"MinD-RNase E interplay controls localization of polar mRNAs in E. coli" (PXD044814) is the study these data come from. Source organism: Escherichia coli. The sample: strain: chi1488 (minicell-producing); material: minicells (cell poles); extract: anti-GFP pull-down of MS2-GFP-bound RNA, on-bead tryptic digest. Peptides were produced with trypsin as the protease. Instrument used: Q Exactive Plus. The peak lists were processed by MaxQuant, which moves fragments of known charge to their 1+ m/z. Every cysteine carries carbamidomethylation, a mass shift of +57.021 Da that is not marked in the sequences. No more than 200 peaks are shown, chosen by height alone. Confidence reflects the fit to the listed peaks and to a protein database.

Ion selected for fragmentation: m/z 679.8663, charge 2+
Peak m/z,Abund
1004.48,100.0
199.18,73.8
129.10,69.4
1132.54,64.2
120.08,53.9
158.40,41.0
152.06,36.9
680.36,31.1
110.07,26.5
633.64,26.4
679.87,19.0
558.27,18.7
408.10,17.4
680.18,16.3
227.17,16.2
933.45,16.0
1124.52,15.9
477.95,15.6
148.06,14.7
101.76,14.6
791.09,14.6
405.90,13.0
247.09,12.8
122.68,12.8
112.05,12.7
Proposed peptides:
- LIQADCLAWLR 0.90
Mods: only the fixed ones; Precursor error: +0.3 ppm; Protein: Ribosomal RNA large subunit methyltransferase K/L (rlmL, Q8XDB2); Position in protein: 593-603; Species: Escherichia coli; Neutral mass: 1357.718 Da
Ion assignments: 199.18 is a2, 227.17 is b2, 558.27 is y9-NH3++, 679.87 is p++, 933.45 is y7, 1004.48 is y8, 1132.54 is y9